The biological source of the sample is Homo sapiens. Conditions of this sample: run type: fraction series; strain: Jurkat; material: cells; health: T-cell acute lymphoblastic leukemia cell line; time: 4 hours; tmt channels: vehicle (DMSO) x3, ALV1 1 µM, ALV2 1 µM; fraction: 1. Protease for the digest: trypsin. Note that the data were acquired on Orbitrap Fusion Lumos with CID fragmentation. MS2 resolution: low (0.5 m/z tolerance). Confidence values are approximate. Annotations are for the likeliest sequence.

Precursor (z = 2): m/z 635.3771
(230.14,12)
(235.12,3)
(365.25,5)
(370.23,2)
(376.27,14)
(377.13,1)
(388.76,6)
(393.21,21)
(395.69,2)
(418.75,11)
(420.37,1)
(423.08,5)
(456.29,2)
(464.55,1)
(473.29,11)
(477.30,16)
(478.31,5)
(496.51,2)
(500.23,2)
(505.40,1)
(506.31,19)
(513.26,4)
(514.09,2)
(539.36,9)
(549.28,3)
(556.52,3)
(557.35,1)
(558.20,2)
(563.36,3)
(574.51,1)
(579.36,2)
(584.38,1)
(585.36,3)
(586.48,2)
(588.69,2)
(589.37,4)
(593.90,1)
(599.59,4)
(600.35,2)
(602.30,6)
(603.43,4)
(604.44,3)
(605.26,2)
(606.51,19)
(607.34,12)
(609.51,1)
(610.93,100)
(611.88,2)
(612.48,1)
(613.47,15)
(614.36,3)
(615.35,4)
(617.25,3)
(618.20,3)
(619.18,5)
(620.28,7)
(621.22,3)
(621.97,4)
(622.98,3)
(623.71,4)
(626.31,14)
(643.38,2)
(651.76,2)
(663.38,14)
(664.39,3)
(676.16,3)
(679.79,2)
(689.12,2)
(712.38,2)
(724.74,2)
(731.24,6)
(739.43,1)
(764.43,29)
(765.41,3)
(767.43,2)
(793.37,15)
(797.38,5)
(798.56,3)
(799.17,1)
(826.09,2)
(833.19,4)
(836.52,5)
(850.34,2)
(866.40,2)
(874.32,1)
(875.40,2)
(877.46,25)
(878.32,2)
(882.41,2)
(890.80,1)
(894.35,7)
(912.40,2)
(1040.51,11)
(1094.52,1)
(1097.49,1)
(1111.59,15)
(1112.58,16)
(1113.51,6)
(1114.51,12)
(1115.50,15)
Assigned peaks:
376.27,y(1)
477.30,y(2)
606.51,y(3)
663.38,y(4)
764.43,y(5)
877.46,y(6)
393.21,b(1)
506.31,b(2)
607.34,b(3)
664.39,b(4)
793.37,b(5)
365.25,a(1)
626.31,p-H2O++
377.13,y(1) isotope
878.32,y(6) isotope
ID: (tmt)-YITGETK(tmt) - 99%
PTMs: a TMT 6/10/11-plex tag on the N-terminus and a TMT 6/10/11-plex tag on K7 | Elemental formula: C52[13C]8H98N10[15N]2O17 | Explained intensity: 33% | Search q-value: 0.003